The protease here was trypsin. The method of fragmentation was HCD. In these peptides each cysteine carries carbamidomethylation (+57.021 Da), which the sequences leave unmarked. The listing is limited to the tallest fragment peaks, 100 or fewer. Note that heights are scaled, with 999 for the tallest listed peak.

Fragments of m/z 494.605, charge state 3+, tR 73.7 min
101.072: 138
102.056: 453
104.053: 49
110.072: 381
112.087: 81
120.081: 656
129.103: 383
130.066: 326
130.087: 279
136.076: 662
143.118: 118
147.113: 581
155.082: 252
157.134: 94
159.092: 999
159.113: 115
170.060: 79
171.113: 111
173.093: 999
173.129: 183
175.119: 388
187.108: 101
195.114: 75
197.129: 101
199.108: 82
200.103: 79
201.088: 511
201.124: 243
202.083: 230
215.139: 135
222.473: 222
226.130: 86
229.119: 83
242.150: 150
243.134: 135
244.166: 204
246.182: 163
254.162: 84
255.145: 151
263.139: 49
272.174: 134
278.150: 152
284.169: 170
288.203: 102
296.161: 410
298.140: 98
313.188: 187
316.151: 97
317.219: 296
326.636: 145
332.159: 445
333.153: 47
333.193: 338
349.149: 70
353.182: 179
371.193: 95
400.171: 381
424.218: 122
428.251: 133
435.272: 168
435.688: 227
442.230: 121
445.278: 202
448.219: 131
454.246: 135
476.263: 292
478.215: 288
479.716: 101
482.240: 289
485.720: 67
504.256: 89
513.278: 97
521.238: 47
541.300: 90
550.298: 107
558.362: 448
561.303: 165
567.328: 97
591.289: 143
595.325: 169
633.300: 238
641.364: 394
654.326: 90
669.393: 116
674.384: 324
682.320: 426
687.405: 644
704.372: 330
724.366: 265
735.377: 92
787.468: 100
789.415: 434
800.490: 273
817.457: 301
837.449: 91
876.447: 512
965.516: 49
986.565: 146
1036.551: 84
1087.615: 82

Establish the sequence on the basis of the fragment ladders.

Neutral precursor mass: 1480.793 Da, from m/z 494.605 at charge 3+.

y ions in order from the C-terminus, measured from water plus a proton (19.018):
y1 147.113: +128.095 = K
y2 246.182: +99.069 = V
y3 317.219: +71.037 = A
y4 445.278: +128.059 = Q
y5 558.362: +113.084 = L/I
y6 687.405: +129.043 = E
y7 800.490: +113.085 = L/I
y8 986.565: +186.075 = W
y9 1087.615: +101.050 = T
Subtract the last y ion from the whole peptide (MH+): 394.19 = a gap, not read here

b series | from N-terminus | start H+ (1.007):
b2 201.088: +200.081 = maybe A + E; order not shown
b3 298.140: +97.052 = P
b(n) 682.320: +384.180 = a gap, not read here

The complement of y 1087.615 lies 97.05 from b 298.140: P

These singly charged ions give only part of the sequence: [gap 200.081]PPTWLELQAVK. Leu and Ile weigh the same, so both are written L.

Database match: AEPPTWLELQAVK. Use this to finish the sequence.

AE accounts for the 200.081 gap (calc. 200.080).
The peptide's calculated mass is 1480.793 Da.

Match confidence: almost certain
Interpreted peaks: 101.072 (immonium Q), 102.056 (immonium E), 129.103 (y1-H2O), 130.087 (y1-NH3), 147.113 (y1), 159.092 (immonium W), 159.113 (y3²⁺), 173.093 (a2), 201.088 (b2), 246.182 (y2), 278.150 (PPT-H2O internal), 296.161 (PPT internal), 298.140 (b3), 313.188 (LQA internal), 317.219 (y3), 353.182 (ELQ-H2O internal), 371.193 (ELQ internal), 428.251 (y4-NH3), 442.230 (ELQA internal), 445.278 (y4), 482.240 (PPTW internal), 558.362 (y5), 595.325 (PPTWL internal), 641.364 (y11²⁺), 654.326 (a6), 669.393 (y6-H2O), 682.320 (b6), 687.405 (y6), 724.366 (PPTWLE internal), 800.490 (y7), 986.565 (y8), 1087.615 (y9)